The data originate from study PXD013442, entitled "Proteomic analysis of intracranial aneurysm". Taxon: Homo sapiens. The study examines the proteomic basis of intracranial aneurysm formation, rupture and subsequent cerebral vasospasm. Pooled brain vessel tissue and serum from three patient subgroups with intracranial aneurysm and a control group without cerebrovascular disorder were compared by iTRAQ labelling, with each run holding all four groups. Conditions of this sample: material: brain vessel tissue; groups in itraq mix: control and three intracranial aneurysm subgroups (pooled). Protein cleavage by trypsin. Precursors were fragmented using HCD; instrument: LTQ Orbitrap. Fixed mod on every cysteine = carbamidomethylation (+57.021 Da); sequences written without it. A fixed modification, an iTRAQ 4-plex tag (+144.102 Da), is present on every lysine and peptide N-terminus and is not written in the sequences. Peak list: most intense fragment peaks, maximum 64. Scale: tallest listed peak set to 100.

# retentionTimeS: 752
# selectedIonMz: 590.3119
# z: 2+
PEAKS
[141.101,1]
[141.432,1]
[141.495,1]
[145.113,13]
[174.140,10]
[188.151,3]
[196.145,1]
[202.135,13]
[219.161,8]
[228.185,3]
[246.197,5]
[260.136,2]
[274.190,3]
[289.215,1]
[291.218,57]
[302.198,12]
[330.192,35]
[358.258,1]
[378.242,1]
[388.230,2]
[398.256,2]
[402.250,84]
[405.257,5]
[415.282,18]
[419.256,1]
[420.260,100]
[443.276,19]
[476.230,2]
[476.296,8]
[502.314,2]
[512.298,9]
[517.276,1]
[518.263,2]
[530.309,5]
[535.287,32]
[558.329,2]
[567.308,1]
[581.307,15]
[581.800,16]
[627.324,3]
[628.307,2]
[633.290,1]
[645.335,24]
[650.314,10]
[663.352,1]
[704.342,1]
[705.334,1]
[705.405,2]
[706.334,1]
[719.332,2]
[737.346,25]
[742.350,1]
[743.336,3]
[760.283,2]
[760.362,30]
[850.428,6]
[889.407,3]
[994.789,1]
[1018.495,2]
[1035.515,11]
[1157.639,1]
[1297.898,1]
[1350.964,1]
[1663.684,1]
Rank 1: GQLSDDEK (confidence 99%)
PTMs: only the fixed ones
Elemental formula: C43[13C]6H82N12[15N]2O19
Theoretical neutral mass: 1178.6023 Da
Matched intensity: 86%
Backbone bonds with an ion: 7 of 7
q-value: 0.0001
Source protein: Myosin-11 (MYH11, P35749)
Protein positions: 5-12
Protein's organism: Homo sapiens
Measured neutral mass: 1178.609 Da
Order not fixed by the main ion series: none
Assigned peaks: 174.140 [a1+]; 202.135 [b1+]; 274.190 [y1-NH3+]; 291.218 [y1+]; 302.198 [a2+]; 330.192 [b2+]; 402.250 [y2-H2O+]; 415.282 [a3+]; 420.260 [y2+]; 443.276 [b3+]; 502.314 [a4+]; 512.298 [b4-H2O+]; 517.276 [y3-H2O+]; 518.263 [y3-NH3+]; 530.309 [b4+]; 535.287 [y3+]; 581.307 [prec-H2O++]; 581.800 [prec-NH3++]; 627.324 [b5-H2O+]; 628.307 [b5-NH3+]; 633.290 [y4-NH3+]; 645.335 [b5+]; 650.314 [y4+]; 719.332 [y5-H2O+]; 737.346 [y5+]; 742.350 [b6-H2O+]; 743.336 [b6-NH3+]; 760.362 [b6+]; 850.428 [y6+]; 889.407 [b7+]